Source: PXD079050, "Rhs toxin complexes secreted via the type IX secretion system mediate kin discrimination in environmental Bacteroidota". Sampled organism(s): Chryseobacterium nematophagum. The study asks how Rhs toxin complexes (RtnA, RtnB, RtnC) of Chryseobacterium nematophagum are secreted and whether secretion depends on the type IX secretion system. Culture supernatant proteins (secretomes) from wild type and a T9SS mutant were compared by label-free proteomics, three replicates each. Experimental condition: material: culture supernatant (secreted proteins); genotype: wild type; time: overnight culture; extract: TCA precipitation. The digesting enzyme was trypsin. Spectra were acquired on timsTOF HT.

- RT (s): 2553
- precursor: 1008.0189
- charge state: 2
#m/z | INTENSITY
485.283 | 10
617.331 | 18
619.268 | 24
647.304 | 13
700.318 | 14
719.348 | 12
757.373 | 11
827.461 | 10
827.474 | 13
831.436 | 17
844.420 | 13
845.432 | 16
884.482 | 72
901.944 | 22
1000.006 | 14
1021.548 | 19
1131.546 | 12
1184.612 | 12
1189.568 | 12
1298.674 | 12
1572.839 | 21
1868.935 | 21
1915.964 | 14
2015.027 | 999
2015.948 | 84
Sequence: VIDN(+0.98)GFAIYHGPIN(+0.98)QNLK [0.75]; else VIDN(+0.98)GFAIYHGPINQ(+0.98)NLK [0.15]; else VIDN(+0.98)GFAIYHGPINQN(+0.98)LK [0.05]
Source protein: 1-phosphatidylinositol phosphodiesterase (D1632_04085, A0A3M7LGE2)
Assigned peaks (best match):
m/z 617.331: y5
m/z 647.304: b6
m/z 700.318: b7-H2O
m/z 757.373: b14 2+
m/z 827.461: y7
m/z 831.436: b8
m/z 844.420: y15 2+
m/z 884.482: y8
m/z 901.944: y16 2+
m/z 1021.548: y9
m/z 1131.546: b10
m/z 1184.612: y10
m/z 1572.839: y14
m/z 1868.935: b17
m/z 1915.964: y17
m/z 2015.027: p